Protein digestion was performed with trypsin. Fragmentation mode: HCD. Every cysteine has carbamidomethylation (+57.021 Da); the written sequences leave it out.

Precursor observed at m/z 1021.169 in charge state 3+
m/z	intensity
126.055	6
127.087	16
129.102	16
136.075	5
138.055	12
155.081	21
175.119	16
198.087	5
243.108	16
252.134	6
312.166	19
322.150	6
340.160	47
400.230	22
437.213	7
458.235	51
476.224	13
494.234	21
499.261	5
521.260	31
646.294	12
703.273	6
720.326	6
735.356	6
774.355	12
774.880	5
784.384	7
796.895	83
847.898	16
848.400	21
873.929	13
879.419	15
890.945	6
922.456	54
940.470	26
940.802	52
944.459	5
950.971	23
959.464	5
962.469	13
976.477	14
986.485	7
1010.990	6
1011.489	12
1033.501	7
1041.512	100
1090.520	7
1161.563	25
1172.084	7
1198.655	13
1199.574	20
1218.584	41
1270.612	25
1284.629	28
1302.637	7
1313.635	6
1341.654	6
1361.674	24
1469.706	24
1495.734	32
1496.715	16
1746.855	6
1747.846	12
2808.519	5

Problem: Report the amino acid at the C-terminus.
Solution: R = arginine.

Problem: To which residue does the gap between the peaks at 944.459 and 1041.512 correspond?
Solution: The distance between the peaks is 97.053, which fits the residue mass of proline (P), 97.053.

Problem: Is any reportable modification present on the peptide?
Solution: Modifications to report: none.

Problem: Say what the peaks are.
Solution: 1041.51: y10 | 796.90: y17²⁺ | 922.46: y20²⁺ | 458.24: y4 | 340.16: b5 | 1218.58: b16 | 1495.73: y16 | 521.26: y10²⁺ | 1284.63: y29²⁺ | 1161.56: b15 | 1270.61: y13 | 1361.67: y31²⁺ | 1469.71: b19 | 950.97: y21²⁺ | 494.23: b7 | 155.08: int(GP) | 1199.57: y12 | 312.17: a5 | 243.11: b4 | 175.12: y1 | 127.09: int(GP-CO) | 476.22: b7-H2O | 962.47: b12 | 873.93: y19²⁺ | 774.36: y7 | 646.29: y6 | 1011.49: b26²⁺ isotope | 1090.52: b14 | 986.49: y22²⁺ | 1302.64: b32²⁺ | 437.21: b6 | 252.13: int(GPP) | 1341.65: y14 | 1010.99: b26²⁺ | 720.33: b9 | 322.15: b5-H2O | 735.36: b19²⁺ | 1746.86: y19 | 944.46: y9 | 774.88: b20-H2O²⁺

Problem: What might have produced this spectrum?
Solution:
1. GGAGPPGPEGGKGAAGPPGPPGAAGTPGLQGMPGER (0.99)